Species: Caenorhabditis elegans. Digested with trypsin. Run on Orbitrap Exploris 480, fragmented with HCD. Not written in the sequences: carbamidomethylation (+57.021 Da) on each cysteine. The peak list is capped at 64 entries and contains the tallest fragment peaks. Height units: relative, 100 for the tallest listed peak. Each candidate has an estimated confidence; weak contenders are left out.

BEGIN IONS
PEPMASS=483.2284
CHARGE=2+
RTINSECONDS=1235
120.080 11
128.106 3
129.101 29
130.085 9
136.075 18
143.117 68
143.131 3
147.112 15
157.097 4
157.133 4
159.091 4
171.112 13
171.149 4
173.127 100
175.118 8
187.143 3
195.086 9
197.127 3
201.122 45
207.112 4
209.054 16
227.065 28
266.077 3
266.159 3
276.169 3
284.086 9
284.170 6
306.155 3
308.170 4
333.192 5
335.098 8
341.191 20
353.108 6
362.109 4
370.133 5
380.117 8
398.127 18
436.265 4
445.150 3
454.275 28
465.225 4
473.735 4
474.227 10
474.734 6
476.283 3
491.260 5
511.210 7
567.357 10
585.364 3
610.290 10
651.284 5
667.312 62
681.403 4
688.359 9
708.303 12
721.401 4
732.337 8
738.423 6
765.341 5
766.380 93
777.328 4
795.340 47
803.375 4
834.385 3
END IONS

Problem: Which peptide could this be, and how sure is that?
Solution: GLSGCGTWK
How sure: confident, 99%

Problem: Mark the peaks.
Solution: 147.112 -> y1 | 333.192 -> y2 | 491.260 -> y4 | 651.284 -> y5 | 708.303 -> y6 | 795.340 -> y7 | 171.112 -> b2 | 129.101 -> y1-H2O | 130.085 -> y1-NH3 | 777.328 -> y7-H2O | 143.117 -> a2 | 474.227 -> p-H2O++ | 362.109 -> int(SGCG) | 159.091 -> imm W

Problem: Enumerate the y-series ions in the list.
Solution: y1, y2, y4, y5, y6 and y7.

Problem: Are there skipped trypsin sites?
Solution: Missed sites: 0.

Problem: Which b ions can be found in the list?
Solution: b2.

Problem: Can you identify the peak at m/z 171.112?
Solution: The peak at m/z 171.112 is the ion b2, which here means the first 2 residues (GL), charge 1+.